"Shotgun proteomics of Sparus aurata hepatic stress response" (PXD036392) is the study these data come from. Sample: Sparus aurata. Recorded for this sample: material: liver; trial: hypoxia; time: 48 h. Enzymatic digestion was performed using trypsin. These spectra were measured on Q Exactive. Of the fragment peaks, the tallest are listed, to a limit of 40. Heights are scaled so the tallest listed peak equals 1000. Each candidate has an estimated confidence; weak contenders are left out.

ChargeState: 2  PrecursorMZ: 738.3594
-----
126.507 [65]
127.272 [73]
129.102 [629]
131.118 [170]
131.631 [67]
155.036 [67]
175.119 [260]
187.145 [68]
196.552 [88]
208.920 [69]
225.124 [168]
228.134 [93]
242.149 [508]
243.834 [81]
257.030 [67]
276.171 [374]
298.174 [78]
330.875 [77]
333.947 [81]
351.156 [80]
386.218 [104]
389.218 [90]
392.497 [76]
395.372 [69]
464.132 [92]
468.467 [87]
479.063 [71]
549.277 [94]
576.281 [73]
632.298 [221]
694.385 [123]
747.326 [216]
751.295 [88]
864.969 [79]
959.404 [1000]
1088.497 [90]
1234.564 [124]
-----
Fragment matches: 175.119 [y1], 632.298 [y6], 747.326 [y7], 959.404 [y9], 1234.564 [y11], 242.149 [b2], 389.218 [b3], 225.124 [b2-NH3], 276.171 [int FK]
ID: IQFKPDDGSTPDR
Confidence in the match: 0.99
Lower-ranked matches: n/a
PTMs: none
Molecular formula: C63H98N18O23
Theoretical neutral mass: 1474.7052 Da
Mass error: -0.7 ppm
Share of listed intensity explained: 51%
Bond coverage: 6 of 12
Observed mass: 1474.704 Da
Residues whose order the peaks leave open: I1-Q2, P5-D6, G8-D12